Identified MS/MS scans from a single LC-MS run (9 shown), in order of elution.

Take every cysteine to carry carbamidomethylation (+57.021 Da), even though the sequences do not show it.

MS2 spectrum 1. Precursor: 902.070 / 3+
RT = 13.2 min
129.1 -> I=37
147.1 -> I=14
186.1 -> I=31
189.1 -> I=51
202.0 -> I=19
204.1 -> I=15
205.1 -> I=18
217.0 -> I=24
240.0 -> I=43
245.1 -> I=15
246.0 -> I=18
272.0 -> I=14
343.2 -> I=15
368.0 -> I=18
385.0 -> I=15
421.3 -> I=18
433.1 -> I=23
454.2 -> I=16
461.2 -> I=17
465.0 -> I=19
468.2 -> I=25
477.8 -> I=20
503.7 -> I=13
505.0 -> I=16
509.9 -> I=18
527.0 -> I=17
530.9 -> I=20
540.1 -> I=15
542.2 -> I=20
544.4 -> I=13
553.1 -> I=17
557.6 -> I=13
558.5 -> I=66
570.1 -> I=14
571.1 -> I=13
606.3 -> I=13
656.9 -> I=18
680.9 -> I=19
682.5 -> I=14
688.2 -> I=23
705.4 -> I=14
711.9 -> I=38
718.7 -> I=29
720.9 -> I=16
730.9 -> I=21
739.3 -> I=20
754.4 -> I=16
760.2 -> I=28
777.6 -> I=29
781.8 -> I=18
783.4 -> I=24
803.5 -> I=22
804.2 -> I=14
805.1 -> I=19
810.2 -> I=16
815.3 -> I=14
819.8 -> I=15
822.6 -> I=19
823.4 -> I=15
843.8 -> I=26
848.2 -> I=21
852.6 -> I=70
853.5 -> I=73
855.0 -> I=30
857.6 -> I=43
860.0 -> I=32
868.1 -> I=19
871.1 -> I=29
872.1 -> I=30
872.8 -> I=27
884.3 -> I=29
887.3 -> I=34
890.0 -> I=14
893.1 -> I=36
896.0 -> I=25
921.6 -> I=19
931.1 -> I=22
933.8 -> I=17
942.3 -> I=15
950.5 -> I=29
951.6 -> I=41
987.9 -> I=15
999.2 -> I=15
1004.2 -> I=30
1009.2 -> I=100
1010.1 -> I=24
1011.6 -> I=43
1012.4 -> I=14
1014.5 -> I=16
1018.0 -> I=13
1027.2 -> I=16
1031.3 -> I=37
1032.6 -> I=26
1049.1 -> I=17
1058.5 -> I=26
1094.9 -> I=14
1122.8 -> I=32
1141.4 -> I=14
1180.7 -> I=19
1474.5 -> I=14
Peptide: SEGADEVDESDDDEEAPVEKPVSKK (confident, 99%)
Backbone bonds with an ion: 12 of 24
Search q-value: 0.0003
Order taken from the database: S1-E2, G3-A4, D5-E6, D11-A16, V18-K20, V22-K24
Assigned peaks: 129.1 y1-H2O; 147.1 y1; 189.1 a2; 217.0 b2; 246.0 a3; 461.2 y4; 558.5 y5; 688.2 b7; 843.8 y15^2+; 853.5 b24^3+; 887.3 y16^2+; 896.0 b17^2+; 951.6 y17^2+; 1009.2 y18^2+; 1011.6 y9; 1012.4 y9 M+1; 1058.5 y19^2+; 1122.8 b21^2+ or y20^2+; 1180.7 y21^2+

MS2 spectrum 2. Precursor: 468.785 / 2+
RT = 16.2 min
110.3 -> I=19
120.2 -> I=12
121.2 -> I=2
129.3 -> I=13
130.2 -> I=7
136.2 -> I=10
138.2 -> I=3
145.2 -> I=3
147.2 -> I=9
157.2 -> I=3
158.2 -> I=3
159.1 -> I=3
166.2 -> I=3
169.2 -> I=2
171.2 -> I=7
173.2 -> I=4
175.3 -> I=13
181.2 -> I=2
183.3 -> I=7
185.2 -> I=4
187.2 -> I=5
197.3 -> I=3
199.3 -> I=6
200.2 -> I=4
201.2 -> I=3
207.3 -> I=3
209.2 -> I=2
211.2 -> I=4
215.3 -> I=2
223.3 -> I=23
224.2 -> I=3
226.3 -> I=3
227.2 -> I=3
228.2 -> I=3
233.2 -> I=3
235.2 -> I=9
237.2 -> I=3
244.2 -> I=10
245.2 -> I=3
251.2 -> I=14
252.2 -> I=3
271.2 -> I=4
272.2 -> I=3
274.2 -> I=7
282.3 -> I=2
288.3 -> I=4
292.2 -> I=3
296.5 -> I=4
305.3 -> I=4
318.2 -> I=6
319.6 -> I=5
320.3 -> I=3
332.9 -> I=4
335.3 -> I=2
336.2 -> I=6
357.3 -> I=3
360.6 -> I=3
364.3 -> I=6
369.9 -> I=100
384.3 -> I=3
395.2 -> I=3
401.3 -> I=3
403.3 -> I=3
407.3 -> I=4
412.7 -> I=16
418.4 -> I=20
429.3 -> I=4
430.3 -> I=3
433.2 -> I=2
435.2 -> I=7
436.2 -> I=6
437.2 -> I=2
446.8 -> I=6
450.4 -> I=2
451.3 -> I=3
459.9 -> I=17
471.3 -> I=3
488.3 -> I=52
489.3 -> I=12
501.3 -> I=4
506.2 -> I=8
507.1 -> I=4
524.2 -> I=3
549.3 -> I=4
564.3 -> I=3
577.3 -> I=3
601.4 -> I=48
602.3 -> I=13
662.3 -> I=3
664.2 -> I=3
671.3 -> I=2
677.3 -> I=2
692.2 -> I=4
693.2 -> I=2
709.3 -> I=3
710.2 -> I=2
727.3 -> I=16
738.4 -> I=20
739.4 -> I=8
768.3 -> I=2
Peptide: TPHISLLR (confident, 99%)
Backbone bonds with an ion: 7 of 7
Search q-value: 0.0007
Order taken from the database: none
Assigned peaks: 110.3 imm. H; 175.3 y1; 288.3 y2; 318.2 b3-H2O; 336.2 b3; 369.9 y6^2+; 401.3 y3; 418.4 y7^2+; 459.9 precursor-H2O^2+; 488.3 y4; 489.3 y4 M+1; 601.4 y5; 602.3 y5 M+1; 738.4 y6; 739.4 y6 M+1

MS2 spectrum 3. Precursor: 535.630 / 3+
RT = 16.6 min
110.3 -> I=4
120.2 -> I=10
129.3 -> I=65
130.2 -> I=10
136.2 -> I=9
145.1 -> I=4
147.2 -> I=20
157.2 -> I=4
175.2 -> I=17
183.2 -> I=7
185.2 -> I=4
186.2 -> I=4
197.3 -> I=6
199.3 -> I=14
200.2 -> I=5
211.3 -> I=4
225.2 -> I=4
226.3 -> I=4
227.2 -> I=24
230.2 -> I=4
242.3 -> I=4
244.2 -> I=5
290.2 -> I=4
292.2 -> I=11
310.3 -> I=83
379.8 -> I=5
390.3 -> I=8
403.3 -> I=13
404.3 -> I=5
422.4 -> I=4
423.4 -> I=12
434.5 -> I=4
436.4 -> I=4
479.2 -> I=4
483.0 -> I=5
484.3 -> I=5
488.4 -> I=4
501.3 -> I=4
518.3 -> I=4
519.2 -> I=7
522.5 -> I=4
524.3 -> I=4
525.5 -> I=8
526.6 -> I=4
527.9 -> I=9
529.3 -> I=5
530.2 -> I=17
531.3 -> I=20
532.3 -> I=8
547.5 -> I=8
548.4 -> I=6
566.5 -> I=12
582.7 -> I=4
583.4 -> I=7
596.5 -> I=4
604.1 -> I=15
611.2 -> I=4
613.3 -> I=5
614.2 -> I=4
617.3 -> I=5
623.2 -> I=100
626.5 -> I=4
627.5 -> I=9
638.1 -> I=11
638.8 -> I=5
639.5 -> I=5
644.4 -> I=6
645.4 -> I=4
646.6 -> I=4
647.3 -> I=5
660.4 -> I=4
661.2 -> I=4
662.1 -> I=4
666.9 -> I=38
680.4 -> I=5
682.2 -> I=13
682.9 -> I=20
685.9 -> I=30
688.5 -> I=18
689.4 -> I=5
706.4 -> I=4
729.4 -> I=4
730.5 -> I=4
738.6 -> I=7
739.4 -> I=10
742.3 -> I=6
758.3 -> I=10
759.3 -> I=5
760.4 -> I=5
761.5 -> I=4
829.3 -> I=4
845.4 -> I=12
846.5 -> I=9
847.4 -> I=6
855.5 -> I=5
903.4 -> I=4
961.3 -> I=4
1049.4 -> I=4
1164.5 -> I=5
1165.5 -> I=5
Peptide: KLAQDGFSNIKLDR (confident, 99%)
Backbone bonds with an ion: 11 of 13
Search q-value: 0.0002
Order taken from the database: K1-L2, A3-Q4
Assigned peaks: 120.2 imm. F; 175.2 y1; 225.2 b2-NH3; 242.3 b2; 290.2 y2; 403.3 y3; 404.3 y3 M+1; 423.4 y7^2+ or b4-H2O; 525.5 y9^2+; 531.3 y4; 532.3 y4 M+1; 613.3 b6; 627.5 y5-NH3; 644.4 y5; 682.2 y12^2+; 758.3 y6; 759.3 y6 M+1; 845.4 y7; 846.5 y7 M+1; 1164.5 y10; 1165.5 y10 M+1

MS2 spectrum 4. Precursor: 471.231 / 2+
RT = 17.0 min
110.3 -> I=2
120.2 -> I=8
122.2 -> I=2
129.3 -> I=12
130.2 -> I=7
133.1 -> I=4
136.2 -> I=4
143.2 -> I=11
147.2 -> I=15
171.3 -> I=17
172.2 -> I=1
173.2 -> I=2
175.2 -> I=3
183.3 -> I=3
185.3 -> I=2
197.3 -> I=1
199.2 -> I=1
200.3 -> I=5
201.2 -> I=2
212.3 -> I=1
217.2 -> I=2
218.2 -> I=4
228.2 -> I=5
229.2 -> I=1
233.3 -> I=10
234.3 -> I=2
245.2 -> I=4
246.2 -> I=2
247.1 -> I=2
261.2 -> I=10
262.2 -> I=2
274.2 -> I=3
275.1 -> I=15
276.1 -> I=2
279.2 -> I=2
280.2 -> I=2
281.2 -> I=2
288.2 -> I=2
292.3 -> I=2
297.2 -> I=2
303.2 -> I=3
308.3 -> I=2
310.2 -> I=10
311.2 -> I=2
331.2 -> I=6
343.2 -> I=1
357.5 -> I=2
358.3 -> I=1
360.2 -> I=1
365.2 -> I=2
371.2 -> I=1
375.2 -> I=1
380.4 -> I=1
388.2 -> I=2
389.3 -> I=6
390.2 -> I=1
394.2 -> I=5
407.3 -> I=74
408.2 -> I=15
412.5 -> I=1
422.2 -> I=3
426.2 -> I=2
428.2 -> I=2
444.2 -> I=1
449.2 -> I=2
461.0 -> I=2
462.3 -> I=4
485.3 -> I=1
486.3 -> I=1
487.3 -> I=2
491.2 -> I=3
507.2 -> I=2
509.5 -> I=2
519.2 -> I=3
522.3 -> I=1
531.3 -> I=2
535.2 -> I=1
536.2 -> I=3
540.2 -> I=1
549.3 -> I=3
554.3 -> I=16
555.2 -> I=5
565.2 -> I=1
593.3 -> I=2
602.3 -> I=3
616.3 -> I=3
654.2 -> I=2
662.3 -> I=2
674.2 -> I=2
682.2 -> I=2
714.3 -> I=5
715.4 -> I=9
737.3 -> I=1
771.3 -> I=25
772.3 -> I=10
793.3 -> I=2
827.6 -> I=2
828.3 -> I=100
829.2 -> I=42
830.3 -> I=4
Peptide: LGGCFPYK (confident, 99%)
Backbone bonds with an ion: 7 of 7
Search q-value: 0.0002
Order taken from the database: none
Assigned peaks: 120.2 imm. F; 129.3 y1-H2O; 136.2 imm. Y; 143.2 a2; 147.2 y1; 171.3 b2; 200.3 a3; 228.2 b3; 292.3 y2-H2O; 310.2 y2; 389.3 y3-H2O; 407.3 y3; 408.2 y3 M+1; 554.3 y4; 555.2 y4 M+1; 714.3 y5; 771.3 y6; 772.3 y6 M+1; 828.3 y7; 829.2 y7 M+1

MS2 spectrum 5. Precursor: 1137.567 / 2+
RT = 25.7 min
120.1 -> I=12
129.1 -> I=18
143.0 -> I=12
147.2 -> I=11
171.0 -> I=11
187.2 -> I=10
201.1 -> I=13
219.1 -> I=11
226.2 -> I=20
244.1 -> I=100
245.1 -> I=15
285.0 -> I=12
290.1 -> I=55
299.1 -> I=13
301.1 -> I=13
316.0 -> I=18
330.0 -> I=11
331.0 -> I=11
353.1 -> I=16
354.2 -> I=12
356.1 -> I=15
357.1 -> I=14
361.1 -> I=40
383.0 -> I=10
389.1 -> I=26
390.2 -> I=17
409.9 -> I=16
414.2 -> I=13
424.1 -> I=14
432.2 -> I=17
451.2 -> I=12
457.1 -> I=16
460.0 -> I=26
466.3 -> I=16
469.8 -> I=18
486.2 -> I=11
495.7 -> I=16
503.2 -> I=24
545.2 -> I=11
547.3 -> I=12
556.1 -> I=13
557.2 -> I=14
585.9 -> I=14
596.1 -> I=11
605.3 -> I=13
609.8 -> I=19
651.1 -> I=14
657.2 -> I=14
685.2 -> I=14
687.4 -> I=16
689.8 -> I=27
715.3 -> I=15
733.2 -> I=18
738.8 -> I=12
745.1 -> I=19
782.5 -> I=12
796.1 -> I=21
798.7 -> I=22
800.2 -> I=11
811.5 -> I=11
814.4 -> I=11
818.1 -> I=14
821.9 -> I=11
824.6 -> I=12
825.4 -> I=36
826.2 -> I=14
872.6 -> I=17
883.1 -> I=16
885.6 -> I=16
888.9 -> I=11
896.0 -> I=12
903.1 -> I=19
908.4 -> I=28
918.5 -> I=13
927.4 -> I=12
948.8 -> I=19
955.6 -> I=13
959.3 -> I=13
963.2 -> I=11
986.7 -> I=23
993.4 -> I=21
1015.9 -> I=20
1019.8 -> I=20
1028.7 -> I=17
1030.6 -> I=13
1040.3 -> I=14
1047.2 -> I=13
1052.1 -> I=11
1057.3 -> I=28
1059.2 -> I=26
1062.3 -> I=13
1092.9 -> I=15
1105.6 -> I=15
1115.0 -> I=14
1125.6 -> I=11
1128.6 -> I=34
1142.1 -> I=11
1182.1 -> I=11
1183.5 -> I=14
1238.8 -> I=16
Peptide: FAAVAAAEDGAATAEKDAAEAVPK (confident, 99%)
Backbone bonds with an ion: 10 of 23
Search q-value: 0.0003
Order taken from the database: F1-A2, A6-A14, E15-K16, A18-E20, A21-V22
Assigned peaks: 129.1 y1-H2O; 147.2 y1; 201.1 b2-H2O; 219.1 b2; 244.1 y2; 290.1 b3; 361.1 a4; 389.1 b4; 414.2 y4; 432.2 a5; 460.0 b5; 503.2 a6; 685.2 y7; 800.2 y8; 1057.3 y10

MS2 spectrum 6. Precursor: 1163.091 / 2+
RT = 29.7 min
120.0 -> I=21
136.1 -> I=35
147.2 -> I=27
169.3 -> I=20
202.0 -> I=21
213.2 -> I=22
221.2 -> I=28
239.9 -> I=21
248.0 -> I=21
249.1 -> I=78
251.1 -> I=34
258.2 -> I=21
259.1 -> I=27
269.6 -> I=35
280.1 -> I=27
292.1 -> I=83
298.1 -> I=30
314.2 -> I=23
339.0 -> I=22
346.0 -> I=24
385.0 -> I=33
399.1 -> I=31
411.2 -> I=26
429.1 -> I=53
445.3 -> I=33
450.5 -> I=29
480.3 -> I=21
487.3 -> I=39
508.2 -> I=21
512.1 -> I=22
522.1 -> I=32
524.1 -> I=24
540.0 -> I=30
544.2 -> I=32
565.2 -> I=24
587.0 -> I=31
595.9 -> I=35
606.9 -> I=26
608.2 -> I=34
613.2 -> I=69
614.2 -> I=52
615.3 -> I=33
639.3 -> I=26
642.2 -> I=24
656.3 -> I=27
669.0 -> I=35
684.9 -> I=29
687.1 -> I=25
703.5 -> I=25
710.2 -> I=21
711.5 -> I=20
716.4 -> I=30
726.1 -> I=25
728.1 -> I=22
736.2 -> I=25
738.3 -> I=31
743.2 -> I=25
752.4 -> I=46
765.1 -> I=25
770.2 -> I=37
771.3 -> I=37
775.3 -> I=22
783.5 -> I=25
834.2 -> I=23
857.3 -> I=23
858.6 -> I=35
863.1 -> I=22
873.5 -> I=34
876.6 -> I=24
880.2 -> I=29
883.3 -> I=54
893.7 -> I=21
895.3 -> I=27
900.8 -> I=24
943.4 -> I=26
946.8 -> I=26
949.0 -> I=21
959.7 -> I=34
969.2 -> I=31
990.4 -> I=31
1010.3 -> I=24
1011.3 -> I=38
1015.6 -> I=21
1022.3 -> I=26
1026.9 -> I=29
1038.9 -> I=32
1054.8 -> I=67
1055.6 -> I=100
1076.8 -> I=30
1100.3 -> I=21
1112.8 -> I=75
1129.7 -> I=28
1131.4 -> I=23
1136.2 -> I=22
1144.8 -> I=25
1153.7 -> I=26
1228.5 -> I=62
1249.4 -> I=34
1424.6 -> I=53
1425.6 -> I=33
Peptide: TFYQFTLPVPEELREEAQK (confident, 99%)
Backbone bonds with an ion: 10 of 18
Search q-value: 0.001
Order taken from the database: Y3-Q4, T6-L7, P8-V9, L13-E16, A17-Q18
Assigned peaks: 120.0 imm. F; 136.1 imm. Y; 147.2 y1; 221.2 a2; 249.1 b2; 258.2 y2-NH3; 346.0 y3; 512.1 a4; 522.1 b4-H2O; 540.0 b4; 687.1 b5; 771.3 b6-NH3; 873.5 y7; 883.3 b7-H2O; 893.7 y15^2+; 1038.9 y17^2+; 1112.8 y18^2+; 1131.4 y9; 1228.5 y10; 1424.6 y12; 1425.6 y12 M+1

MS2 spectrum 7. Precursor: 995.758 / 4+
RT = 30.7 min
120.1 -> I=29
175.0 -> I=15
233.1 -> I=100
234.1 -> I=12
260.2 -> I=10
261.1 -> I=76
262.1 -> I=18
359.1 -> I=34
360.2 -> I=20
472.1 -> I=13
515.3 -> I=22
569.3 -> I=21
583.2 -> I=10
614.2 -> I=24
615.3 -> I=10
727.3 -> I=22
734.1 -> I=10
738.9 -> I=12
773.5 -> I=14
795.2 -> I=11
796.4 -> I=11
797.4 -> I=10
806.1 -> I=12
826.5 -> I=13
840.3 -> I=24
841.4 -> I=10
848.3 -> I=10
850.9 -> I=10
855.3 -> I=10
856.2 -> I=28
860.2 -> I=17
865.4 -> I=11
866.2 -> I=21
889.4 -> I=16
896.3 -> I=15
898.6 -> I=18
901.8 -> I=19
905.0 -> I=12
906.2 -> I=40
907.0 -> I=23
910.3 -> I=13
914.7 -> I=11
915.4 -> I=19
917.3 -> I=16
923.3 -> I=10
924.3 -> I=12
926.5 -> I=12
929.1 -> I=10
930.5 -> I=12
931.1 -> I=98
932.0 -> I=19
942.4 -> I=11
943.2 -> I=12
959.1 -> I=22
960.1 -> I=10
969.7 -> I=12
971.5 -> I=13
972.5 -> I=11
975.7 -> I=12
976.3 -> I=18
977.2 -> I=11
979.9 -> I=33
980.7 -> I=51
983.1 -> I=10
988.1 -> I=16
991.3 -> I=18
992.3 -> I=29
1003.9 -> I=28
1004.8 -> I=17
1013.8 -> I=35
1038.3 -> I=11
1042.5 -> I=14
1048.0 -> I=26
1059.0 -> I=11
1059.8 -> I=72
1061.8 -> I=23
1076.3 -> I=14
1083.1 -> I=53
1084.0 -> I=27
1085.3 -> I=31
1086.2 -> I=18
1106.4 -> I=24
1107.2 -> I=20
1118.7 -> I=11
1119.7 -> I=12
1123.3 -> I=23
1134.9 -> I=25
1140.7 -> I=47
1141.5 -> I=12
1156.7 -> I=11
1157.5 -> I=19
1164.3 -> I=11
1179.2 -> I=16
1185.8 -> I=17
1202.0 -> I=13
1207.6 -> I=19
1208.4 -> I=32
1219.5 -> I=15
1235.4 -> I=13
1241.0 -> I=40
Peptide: FIVSDTAAHIVNTWRPSTQNMAHVM(ox)NAMLIVGVPSR (fairly confident, 85%); FIVSDTAAHIVNTWRPSTQNM(ox)AHVMNAMLIVGVPSR (doubtful, 15%)
Backbone bonds with an ion: 14 of 35
Order taken from the database: F1-I2, V3-A7, A8-H9, I10-R15, P16-M21, A22-M25, G32-V33, P34-S35
Assigned peaks under the best match: 120.1 imm. F; 175.0 y1; 233.1 a2; 261.1 b2; 359.1 y3; 515.3 y5; 614.2 y6; 615.3 y6 M+1; 727.3 y7; 840.3 y8; 841.4 y8 M+1; 905.0 b16^2+ or y24^3+; 924.3 b9-H2O; 942.4 b9; 971.5 y9; 991.3 precursor-H2O^4+; 1013.8 y27^3+; 1042.5 y10; 1083.1 y29^3+; 1085.3 b29^3+; 1134.9 y21^2+; 1156.7 y11; 1185.8 b21^2+

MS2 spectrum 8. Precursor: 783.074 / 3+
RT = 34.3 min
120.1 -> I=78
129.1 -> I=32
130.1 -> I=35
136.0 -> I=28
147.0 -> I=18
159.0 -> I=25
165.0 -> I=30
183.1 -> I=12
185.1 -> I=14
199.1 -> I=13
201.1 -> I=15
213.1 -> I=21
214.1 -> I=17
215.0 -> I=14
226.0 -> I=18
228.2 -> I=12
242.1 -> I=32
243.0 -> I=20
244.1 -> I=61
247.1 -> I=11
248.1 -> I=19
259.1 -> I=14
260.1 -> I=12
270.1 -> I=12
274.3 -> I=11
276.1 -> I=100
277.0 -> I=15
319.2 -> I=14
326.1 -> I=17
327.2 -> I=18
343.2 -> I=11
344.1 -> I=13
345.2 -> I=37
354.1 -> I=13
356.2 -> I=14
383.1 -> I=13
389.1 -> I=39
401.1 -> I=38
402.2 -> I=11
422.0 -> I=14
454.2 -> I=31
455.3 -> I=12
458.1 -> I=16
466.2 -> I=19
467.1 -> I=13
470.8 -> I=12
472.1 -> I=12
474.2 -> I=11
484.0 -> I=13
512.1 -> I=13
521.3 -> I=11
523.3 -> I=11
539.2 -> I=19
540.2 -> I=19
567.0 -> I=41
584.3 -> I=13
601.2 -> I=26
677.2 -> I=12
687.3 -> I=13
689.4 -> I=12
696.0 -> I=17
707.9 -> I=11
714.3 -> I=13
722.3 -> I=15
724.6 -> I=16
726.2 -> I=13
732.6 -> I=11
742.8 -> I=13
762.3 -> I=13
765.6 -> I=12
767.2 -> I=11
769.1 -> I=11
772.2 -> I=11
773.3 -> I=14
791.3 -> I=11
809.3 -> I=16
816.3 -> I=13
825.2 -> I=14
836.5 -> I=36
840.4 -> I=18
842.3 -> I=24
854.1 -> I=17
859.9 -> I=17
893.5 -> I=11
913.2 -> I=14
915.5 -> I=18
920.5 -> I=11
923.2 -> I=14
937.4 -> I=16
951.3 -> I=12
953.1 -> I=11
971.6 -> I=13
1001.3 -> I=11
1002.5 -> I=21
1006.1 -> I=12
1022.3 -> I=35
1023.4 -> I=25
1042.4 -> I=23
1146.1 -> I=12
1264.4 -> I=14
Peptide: FQLPDLQLQNQWNYTLTPK (confident, 99%)
Backbone bonds with an ion: 13 of 18
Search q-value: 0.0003
Order taken from the database: F1-Q2, P4-D5, L8-Q9, N10-Q11, Y14-T15
Assigned peaks: 120.1 imm. F; 129.1 y1-H2O; 130.1 y1-NH3; 136.0 imm. Y; 147.0 y1; 159.0 imm. W; 226.0 y2-H2O; 244.1 y2; 248.1 a2; 276.1 b2; 327.2 y3-H2O; 345.2 y3; 389.1 b3; 458.1 y4; 567.0 y9-H2O^2+; 601.2 b5; 714.3 b6; 722.3 y6; 836.5 y7; 842.3 b7; 937.4 b8-H2O; 1022.3 y8; 1023.4 y8 M+1; 1264.4 y10

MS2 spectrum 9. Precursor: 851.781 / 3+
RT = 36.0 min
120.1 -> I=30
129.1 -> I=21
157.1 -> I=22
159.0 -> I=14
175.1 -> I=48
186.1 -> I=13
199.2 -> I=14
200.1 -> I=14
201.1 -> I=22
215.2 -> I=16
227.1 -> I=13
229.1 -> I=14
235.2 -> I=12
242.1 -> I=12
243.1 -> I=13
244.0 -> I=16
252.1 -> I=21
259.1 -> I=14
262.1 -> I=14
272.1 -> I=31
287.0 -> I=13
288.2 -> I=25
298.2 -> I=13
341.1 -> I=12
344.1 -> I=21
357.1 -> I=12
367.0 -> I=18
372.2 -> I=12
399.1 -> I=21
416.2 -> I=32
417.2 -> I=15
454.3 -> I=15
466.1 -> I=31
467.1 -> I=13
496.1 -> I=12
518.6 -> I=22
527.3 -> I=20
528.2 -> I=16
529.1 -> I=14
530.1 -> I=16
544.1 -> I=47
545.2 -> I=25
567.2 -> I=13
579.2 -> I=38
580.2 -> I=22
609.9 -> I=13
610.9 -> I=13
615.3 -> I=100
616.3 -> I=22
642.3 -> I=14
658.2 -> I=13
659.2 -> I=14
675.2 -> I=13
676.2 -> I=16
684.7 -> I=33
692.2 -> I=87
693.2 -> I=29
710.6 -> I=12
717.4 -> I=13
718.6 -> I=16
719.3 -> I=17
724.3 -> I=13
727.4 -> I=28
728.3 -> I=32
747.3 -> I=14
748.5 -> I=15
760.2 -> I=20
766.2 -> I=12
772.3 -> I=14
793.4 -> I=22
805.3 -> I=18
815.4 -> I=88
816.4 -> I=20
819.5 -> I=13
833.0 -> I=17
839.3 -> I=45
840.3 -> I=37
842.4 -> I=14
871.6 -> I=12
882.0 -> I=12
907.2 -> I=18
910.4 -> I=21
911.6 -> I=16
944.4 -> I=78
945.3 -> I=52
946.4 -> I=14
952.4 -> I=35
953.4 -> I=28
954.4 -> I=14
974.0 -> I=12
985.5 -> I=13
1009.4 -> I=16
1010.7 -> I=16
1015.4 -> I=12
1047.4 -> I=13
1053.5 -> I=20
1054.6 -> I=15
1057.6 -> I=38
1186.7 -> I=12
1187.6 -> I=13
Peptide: NHDVLIFLTGQEEIESLAQQIR (confident, 99%)
Backbone bonds with an ion: 19 of 21
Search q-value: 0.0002
Order taken from the database: N1-H2, G10-Q11
Assigned peaks: 120.1 imm. F; 157.1 y1-H2O; 175.1 y1; 252.1 b2; 288.2 y2; 367.0 b3; 416.2 y3; 466.1 b4; 467.1 b4 M+1; 544.1 y4; 579.2 b5; 615.3 y5; 616.3 y5 M+1; 658.2 y11^2+; 684.7 b12^2+; 692.2 b6; 693.2 b6 M+1; 728.3 y6; 805.3 b14^2+; 815.4 y7; 816.4 y7 M+1; 839.3 b7; 944.4 y8; 945.3 y8 M+1; 952.4 b8; 1053.5 b9; 1054.6 b9 M+1; 1057.6 y9; 1186.7 y10

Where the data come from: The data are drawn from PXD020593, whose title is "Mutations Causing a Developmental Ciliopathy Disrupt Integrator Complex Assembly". Organisms in this study: Drosophila melanogaster and Homo sapiens. Proteolysis: trypsin. Spectrometer: Orbitrap Fusion. Fragment masses are of low resolution, good to about 0.5 m/z.